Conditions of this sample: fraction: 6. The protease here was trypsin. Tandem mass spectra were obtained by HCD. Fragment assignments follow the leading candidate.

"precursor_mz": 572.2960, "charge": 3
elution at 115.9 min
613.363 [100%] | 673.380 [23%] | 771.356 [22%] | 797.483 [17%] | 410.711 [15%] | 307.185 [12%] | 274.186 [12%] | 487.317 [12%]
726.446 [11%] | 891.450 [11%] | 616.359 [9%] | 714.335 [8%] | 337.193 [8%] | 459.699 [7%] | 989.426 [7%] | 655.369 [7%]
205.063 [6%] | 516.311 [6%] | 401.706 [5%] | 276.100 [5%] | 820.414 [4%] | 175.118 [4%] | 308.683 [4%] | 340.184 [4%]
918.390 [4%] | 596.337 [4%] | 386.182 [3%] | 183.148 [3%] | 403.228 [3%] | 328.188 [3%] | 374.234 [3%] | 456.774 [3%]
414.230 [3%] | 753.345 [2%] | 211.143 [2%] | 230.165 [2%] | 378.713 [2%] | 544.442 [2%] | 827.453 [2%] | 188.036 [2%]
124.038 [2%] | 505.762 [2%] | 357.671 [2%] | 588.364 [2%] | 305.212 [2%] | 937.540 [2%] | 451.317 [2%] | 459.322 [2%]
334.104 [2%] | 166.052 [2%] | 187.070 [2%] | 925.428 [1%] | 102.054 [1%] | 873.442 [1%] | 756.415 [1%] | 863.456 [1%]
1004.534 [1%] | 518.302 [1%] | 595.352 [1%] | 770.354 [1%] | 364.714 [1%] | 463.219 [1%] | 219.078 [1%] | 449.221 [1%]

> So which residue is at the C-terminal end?
R = arginine.

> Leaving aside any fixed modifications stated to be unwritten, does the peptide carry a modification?
Yep: acetylation on the N-terminus and oxidation on M8.

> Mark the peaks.
175.118 is y1, 274.186 is y2, 403.228 is y3, 516.311 is y4, 613.363 is y5, 307.185 is y5^2+, 726.446 is y6, 797.483 is y7, 714.335 is b6, 357.671 is b6^2+, 771.356 is b7, 386.182 is b7^2+, 918.390 is b8, 459.699 is b8^2+, 989.426 is b9, 595.352 is y5-H2O, 596.337 is y5-NH3, 937.540 is y9-CH4SO, 753.345 is b7-H2O, 925.428 is b9-CH4SO, 183.148 is LP-CO internal, 187.070 is EG internal, 205.063 is GM[+15.9949] internal, 211.143 is LP internal, 219.078 is M[+15.9949]A internal, 276.100 is GM[+15.9949]A internal, 334.104 is EGM[+15.9949] internal, 340.184 is PLE internal, 102.054 is imm(E)

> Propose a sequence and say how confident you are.
[+42.0106]-ADRSLEGM[+15.9949]ALPLEVR
Probability: 99%
Next best: none